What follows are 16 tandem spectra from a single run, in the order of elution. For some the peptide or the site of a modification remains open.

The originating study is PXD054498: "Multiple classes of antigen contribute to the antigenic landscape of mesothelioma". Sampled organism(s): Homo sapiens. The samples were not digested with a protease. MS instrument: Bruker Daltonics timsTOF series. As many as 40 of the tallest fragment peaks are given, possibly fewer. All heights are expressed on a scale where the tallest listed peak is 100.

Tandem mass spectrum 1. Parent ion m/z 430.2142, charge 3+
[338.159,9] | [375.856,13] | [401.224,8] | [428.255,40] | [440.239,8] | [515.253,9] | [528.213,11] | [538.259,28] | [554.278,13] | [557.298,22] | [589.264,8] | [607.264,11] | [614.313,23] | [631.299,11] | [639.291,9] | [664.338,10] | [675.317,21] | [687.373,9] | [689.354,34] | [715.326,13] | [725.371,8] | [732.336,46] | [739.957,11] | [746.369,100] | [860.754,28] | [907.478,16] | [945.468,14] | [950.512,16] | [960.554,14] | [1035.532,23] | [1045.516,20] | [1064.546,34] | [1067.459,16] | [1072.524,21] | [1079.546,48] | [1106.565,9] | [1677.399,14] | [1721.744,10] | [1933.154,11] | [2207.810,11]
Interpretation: RTLGEGHRAEY (99%)
Share of listed intensity explained: 30% | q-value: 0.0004
Annotated peaks:
ion	m/z
y5(2+)	338.16
b4	428.26
y4	538.26
b10(2+)	554.28
b5	557.30
b6	614.31
y5	675.32
y6-NH3	715.33
y6	732.34
b8	907.48

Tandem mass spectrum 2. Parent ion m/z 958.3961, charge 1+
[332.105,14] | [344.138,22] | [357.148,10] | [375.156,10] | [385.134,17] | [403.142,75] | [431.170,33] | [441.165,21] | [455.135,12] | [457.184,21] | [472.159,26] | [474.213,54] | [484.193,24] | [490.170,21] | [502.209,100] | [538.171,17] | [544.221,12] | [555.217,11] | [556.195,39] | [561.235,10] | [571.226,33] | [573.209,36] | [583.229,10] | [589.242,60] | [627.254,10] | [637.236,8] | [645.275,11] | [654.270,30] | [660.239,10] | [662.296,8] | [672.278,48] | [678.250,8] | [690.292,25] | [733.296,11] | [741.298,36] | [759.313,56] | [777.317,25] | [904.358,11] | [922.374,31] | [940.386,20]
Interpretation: ASDEVSTSY (99%)
Share of listed intensity explained: 61% | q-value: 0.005
Annotated peaks:
ion	m/z
int SDE	332.11
int DEV	344.14
b4-H2O	385.13
b4	403.14
int SDEV	431.17
y4	457.18
a5	474.21
b5-H2O	484.19
b5	502.21
b6-H2O	571.23
b6	589.24
a7	662.30
b7-H2O	672.28
b7	690.29
b8-H2O	759.31
b8	777.32
parent-H2O	940.39

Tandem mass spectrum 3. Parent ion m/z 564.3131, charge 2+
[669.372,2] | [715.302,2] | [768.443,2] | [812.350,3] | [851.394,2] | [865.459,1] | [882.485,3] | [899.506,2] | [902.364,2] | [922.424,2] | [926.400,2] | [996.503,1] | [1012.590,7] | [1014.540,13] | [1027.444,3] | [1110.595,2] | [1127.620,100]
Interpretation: DLNVRRNQL (90%)
Share of listed intensity explained: 79% | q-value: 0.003
Annotated peaks:
ion	m/z
y5-NH3	669.37
y6-NH3	768.44
y7-NH3	882.49
y7	899.51
b8	996.50
y8	1012.59
parent	1127.62

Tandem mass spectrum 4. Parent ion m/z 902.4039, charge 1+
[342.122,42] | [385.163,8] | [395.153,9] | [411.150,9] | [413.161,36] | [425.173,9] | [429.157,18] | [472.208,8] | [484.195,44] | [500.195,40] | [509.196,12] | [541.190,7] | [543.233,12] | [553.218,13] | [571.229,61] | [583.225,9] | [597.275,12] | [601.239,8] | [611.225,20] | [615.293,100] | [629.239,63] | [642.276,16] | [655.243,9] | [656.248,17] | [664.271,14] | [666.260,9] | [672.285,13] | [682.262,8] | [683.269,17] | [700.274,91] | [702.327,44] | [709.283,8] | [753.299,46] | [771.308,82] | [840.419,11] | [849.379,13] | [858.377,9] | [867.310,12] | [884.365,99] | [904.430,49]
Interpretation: AESPDEAAL (99%)
Share of listed intensity explained: 61% | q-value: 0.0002
Annotated peaks:
ion	m/z
int PDE	342.12
b4	385.16
int PDEA	413.16
int ESPD	429.16
int PDEAA	484.20
b5	500.20
y6-H2O	597.28
a6	601.24
b6-H2O	611.23
y6	615.29
b6	629.24
a7	672.29
b7-H2O	682.26
b7	700.27
y7	702.33
b8-H2O	753.30
b8	771.31

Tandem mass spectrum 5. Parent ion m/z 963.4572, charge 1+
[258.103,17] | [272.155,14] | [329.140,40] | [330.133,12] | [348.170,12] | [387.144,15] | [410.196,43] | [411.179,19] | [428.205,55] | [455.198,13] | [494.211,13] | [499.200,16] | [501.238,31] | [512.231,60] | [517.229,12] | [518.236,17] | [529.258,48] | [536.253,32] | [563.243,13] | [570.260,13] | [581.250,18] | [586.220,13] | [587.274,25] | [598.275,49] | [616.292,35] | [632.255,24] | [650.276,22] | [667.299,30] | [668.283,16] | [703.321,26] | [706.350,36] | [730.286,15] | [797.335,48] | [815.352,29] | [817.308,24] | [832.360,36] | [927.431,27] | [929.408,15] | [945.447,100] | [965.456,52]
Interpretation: QEAVTSSEL (99%)
Share of listed intensity explained: 59% | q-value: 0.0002
Annotated peaks:
ion	m/z
b2	258.10
int AVT	272.16
b3	329.14
y3	348.17
b4-H2O	410.20
b4-NH3	411.18
b4	428.21
b5-NH3	512.23
y5-H2O	518.24
b5	529.26
y5	536.25
b6-H2O	598.28
b6	616.29
b7	703.32
y7	706.35
b8-NH3	815.35
b8	832.36
parent-H2O	945.45

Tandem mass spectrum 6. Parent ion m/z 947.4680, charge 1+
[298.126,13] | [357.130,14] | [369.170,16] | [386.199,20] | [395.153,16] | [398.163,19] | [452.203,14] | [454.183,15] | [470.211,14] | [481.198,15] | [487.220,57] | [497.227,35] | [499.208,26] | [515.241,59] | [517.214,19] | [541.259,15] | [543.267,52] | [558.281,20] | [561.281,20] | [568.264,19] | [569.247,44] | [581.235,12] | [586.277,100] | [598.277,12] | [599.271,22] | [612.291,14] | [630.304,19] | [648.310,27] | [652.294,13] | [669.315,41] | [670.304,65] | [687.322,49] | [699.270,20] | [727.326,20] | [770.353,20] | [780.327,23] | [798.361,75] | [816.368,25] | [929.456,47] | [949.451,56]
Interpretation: AEVSQATEL (99%)
Share of listed intensity explained: 62% | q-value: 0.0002
Annotated peaks:
ion	m/z
b4-H2O	369.17
int VSQA	386.20
b5-H2O	497.23
b5	515.24
y5-H2O	543.27
a6	558.28
y5	561.28
b6-H2O	568.26
b6-NH3	569.25
b6	586.28
y6-H2O	630.30
y6	648.31
b7-H2O	669.32
b7-NH3	670.30
b7	687.32
b8-H2O	798.36
b8	816.37
parent-H2O	929.46

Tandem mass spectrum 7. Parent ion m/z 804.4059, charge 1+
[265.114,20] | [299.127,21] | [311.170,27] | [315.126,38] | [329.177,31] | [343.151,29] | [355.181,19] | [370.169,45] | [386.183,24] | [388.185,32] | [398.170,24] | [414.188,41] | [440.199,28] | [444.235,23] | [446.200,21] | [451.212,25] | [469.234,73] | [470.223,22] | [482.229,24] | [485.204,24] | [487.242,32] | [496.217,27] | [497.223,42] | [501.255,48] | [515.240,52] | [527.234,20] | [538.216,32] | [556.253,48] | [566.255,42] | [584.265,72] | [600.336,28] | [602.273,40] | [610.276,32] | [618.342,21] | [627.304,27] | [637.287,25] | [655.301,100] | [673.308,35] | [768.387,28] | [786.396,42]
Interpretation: GEVGATSAL (99%)
Share of listed intensity explained: 46% | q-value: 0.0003
Annotated peaks:
ion	m/z
int VGAT	329.18
b4	343.15
b5	414.19
y5-H2O	444.24
a6	487.24
b6-H2O	497.22
y6-H2O	501.26
b6	515.24
b7-H2O	584.27
y7-H2O	600.34
b7	602.27
y7	618.34
b8-H2O	655.30
b8	673.31
parent-H2O	786.40

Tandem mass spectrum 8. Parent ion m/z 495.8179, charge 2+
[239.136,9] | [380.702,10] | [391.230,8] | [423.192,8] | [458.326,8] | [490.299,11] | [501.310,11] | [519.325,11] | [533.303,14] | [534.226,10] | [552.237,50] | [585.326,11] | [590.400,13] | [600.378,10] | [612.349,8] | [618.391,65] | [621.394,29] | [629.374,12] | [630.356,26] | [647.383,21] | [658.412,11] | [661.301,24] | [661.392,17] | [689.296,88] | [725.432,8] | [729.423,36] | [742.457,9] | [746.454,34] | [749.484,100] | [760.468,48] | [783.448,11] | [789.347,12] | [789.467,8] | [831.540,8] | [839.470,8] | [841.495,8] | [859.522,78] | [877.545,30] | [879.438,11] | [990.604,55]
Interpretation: IQKYKVVL (99%)
Share of listed intensity explained: 40% | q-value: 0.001
Annotated peaks:
ion	m/z
int YKV	391.23
y4	458.33
int YKVV	490.30
int KYKV	519.33
b4	533.30
y5	621.39
b5	661.39
b6-H2O	742.46
y6	749.48
b6	760.47
a7	831.54
b7-H2O	841.50
b7	859.52
y7	877.55

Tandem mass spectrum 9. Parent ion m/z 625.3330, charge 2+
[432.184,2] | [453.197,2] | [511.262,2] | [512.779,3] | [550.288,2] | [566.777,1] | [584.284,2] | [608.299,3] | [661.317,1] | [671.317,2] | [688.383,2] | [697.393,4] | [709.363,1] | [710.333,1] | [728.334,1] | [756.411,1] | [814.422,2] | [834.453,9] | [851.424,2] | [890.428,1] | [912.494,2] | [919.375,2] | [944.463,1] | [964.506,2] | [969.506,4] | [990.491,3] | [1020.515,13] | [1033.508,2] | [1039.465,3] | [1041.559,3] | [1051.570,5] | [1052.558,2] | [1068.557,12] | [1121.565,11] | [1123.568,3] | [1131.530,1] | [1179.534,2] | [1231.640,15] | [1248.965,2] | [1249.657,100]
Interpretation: KTGEHFRLVY (99%)
Share of listed intensity explained: 63% | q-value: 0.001
Annotated peaks:
ion	m/z
y5	697.39
y6	834.45
b8	969.51
y8	1020.52
b9-NH3	1051.57
b9-NH3 M+1	1052.56
y9	1121.57
parent	1249.66

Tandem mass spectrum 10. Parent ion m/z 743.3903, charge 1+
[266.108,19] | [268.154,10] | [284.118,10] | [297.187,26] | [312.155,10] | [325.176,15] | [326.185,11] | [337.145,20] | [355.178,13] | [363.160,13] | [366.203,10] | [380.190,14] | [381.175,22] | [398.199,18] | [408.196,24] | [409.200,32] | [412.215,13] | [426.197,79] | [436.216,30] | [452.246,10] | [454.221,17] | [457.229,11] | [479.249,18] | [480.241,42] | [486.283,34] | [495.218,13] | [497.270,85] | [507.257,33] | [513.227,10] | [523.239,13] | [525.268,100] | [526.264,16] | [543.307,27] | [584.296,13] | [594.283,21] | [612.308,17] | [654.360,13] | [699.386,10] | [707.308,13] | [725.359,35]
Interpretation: EAGPAVLS (65%); or AEGPAVSL (20%)
More than one peptide fits the precursor and some of the fragments.
Annotated peaks under the best match:
ion	m/z
b4-H2O	337.15
a5	398.20
b5-H2O	408.20
b5	426.20
y5	486.28
a6	497.27
b6-H2O	507.26
b6	525.27
b6 M+1	526.26
y6	543.31
parent-H2O	725.36

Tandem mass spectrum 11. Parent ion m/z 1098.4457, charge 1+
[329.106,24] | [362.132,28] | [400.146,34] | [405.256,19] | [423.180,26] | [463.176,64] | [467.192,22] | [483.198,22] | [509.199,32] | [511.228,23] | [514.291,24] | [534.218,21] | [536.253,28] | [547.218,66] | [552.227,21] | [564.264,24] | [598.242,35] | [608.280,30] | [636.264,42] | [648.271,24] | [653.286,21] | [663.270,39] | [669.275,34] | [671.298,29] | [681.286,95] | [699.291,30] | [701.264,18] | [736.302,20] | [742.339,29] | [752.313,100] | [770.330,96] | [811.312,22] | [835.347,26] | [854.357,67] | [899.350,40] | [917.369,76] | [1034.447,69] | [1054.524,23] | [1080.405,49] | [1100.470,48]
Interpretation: ATDYTFAM(ox)Y (99%)
Share of listed intensity explained: 55% | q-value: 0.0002
Annotated peaks:
ion	m/z
y2	329.11
y3	400.15
int TFAM(ox)	467.19
b5-H2O	534.22
y4	547.22
b5	552.23
y5	648.27
a6	671.30
b6-H2O	681.29
b6	699.29
a7	742.34
b7-H2O	752.31
b7	770.33
y6	811.31
b8-H2O	899.35
b8	917.37
parent-CH4SO	1034.45
parent-H2O	1080.41

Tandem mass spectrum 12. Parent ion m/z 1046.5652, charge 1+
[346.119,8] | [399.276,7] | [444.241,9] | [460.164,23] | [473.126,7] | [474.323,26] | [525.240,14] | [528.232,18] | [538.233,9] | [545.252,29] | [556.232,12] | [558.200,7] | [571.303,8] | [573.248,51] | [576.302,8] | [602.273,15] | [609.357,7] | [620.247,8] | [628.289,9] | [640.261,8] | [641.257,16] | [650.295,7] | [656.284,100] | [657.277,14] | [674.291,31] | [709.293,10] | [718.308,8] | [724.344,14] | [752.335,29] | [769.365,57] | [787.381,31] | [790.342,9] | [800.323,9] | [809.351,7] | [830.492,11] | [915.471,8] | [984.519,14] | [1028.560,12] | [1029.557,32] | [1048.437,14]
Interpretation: SEENITIKL (99%)
Share of listed intensity explained: 61% | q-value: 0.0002
Annotated peaks:
ion	m/z
b3	346.12
b4	460.16
y4	474.32
a5	545.25
b5	573.25
b6-H2O	656.28
b6-NH3	657.28
b6	674.29
b7-H2O	769.37
b7	787.38
y7	830.49
b8	915.47
parent-H2O	1028.56
parent-NH3	1029.56

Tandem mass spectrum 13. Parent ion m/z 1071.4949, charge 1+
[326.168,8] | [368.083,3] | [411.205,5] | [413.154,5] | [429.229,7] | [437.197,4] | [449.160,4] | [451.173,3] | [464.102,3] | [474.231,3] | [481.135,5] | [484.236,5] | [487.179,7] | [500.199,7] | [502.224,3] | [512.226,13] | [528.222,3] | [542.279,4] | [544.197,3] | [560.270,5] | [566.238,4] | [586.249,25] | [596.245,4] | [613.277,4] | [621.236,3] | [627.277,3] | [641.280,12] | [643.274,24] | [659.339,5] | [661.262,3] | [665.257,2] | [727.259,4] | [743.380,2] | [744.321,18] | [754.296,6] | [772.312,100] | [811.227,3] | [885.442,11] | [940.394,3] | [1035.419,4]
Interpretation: GEPEVMEPAL (99%)
Share of listed intensity explained: 71% | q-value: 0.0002
Annotated peaks:
ion	m/z
int PEV	326.17
b4	413.15
y4	429.23
a5	484.24
b5	512.23
y5-H2O	542.28
y5	560.27
int PEVME	586.25
b6	643.27
y6	659.34
a7	744.32
b7-H2O	754.30
b7	772.31
y8	885.44
b9	940.39

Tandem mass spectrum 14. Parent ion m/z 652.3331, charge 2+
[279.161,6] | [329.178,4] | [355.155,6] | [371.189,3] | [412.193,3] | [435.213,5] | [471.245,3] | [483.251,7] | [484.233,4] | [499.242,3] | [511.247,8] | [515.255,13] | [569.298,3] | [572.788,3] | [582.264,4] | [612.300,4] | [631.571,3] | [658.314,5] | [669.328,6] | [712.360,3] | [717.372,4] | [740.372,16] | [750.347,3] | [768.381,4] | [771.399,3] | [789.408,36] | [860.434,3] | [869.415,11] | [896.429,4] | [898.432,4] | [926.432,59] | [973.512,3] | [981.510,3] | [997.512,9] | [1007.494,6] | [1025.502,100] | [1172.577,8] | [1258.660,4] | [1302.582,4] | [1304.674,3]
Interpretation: KEWAPGAEGVFL (99%)
Share of listed intensity explained: 80% | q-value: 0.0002
Annotated peaks:
ion	m/z
y2	279.16
int PGAE	355.16
int WAPG	412.19
b8(2+)	435.21
int PGAEGV	511.25
b4	515.26
b5	612.30
b6	669.33
b7	740.37
y8-H2O	771.40
y8	789.41
y9	860.43
b8	869.42
a9	898.43
b9	926.43
a10	997.51
b10-H2O	1007.49
b10	1025.50
b11	1172.58

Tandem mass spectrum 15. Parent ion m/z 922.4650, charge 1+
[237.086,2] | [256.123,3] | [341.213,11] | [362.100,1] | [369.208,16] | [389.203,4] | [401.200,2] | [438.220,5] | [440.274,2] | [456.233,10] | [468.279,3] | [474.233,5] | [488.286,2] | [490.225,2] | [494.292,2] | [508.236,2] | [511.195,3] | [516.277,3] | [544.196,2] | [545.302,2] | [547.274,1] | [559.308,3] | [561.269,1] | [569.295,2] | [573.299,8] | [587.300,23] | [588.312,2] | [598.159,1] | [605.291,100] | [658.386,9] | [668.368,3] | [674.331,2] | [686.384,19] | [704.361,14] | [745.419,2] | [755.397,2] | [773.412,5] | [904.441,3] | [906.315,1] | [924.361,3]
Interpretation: FAVPTGISM (99%)
Share of listed intensity explained: 69% | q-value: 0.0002
Annotated peaks:
ion	m/z
y2	237.09
int PTG	256.12
int AVPT	369.21
a5	488.29
y5-H2O	490.23
y5	508.24
b5	516.28
a6	545.30
b6	573.30
y6	605.29
a7	658.39
b7-H2O	668.37
b7	686.38
y7	704.36
a8	745.42
b8-H2O	755.40
b8	773.41
parent-H2O	904.44

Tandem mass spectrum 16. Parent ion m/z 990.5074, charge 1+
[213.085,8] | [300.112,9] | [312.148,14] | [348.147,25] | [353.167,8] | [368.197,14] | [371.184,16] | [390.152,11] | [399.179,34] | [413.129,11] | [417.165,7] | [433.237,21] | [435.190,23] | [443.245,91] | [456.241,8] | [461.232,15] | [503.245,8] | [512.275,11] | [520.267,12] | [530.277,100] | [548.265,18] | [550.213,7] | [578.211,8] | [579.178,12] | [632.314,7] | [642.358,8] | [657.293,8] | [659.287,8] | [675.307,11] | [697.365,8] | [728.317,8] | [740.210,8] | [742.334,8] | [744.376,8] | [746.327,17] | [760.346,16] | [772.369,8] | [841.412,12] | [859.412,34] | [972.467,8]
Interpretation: FEAISPDVL (99%)
Share of listed intensity explained: 63% | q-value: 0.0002
Annotated peaks:
ion	m/z
int PD	213.09
int SPD	300.11
int PDV	312.15
b3	348.15
int SPDV	399.18
a4	433.24
y4	443.25
b4	461.23
a5	520.27
y5	530.28
b5	548.27
b7-H2O	742.33
b7	760.35
b8-H2O	841.41
b8	859.41